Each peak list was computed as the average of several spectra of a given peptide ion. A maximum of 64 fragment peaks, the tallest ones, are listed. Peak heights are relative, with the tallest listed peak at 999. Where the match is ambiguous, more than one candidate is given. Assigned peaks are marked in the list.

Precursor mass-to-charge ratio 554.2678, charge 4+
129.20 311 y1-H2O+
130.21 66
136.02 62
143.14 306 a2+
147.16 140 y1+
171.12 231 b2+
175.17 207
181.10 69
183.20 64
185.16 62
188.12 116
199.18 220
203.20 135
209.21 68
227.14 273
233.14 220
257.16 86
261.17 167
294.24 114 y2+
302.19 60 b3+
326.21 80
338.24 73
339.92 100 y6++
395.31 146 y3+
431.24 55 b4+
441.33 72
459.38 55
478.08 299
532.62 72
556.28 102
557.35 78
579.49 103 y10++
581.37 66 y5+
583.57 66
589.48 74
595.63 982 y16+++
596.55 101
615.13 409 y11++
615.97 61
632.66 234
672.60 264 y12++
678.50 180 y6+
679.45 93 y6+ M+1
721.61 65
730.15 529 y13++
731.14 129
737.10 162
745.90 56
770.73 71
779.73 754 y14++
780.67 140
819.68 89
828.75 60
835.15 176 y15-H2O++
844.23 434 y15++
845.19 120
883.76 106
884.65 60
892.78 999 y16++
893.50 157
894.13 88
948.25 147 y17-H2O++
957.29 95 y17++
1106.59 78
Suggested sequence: VAMEPEVDDAGERHPSVTFK (high)
Elemental formula: C95H148N26O33S
Explained intensity: 59%
Bonds covered: 14 of 19

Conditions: The origin of the sample is Zea mays. The peptide ions were fragmented by HCD. MS2 resolution: low (0.5 m/z tolerance).